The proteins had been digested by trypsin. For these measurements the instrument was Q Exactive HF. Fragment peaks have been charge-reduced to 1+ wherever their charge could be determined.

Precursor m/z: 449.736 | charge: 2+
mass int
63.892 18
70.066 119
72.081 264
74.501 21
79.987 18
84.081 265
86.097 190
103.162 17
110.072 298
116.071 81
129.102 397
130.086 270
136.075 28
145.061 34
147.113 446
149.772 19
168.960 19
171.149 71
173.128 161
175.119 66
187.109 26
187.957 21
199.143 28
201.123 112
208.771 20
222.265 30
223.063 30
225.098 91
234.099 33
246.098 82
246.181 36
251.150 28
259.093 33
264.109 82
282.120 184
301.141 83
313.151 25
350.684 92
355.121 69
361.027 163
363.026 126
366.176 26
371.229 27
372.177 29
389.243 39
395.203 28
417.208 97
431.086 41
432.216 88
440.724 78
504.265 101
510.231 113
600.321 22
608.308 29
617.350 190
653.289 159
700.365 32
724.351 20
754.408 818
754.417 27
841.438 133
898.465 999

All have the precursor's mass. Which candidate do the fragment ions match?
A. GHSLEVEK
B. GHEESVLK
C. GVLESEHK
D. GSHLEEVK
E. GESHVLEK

Option D. The b and y ion matches total 6 for A, 2 for B, 2 for C, 10 for D and 4 for E.

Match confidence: almost certain
Assigned peaks: imm. V 72.081, imm. K-NH3 84.081, imm. L/I 86.097, imm. H 110.072, y1-H2O 129.102, y1-NH3 130.086, b2 145.061, y1 147.113, SH internal 225.098, y2 246.181, HL internal 251.150, EE internal 259.093, b3-H2O 264.109, b3 282.120, LEE internal 372.177, b4 395.203, prec-H2O^2+ 440.724, y4 504.265, y5-NH3 600.321, y5 617.350, b6 653.289, y6 754.408, y7 841.438, prec 898.465